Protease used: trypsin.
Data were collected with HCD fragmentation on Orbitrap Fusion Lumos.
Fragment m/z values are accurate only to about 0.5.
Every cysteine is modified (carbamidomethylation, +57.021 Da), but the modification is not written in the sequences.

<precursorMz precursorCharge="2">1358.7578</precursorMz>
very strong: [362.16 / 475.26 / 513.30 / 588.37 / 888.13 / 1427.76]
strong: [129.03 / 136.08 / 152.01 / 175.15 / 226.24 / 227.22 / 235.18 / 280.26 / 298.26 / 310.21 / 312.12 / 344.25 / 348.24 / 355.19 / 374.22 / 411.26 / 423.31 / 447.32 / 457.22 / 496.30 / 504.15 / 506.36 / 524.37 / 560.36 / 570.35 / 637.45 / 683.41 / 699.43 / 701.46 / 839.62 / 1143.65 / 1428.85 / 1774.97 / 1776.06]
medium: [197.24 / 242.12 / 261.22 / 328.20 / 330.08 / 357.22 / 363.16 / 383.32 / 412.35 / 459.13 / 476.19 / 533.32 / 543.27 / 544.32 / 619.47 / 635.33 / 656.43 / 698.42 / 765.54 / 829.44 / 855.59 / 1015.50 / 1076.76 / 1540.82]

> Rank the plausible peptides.
LTM(+15.99)LLLQLPHIGQVQCGVWPAAVR
Reliability: 90%
Alternative assignments: none close

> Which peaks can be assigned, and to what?
175.15 y1; 197.24 b2-H2O; 328.20 y3-NH3; 344.25 b3-H2O; 362.16 b3; 363.16 b3 isotope; 447.32 a4; 457.22 b4-H2O; 475.26 b4; 476.19 b4 isotope; 496.30 y5-NH3; 513.30 y5; 560.36 a5; 570.35 b5-H2O; 588.37 b5; 683.41 b6-H2O; 699.43 y6; 701.46 b6; 829.44 b7; 839.62 y15 2+; 855.59 y8; 888.13 y16 2+; 1015.50 y9; 1143.65 y10; 1427.76 y13; 1428.85 y13 isotope; 1540.82 y14; 1774.97 y16; 1776.06 y16 isotope

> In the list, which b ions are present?
b3, b4, b5, b6 and b7.

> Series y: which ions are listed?
y1, y5, y6, y8, y9, y10, y13, y14, y15 and y16.

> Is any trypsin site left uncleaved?
No missed sites.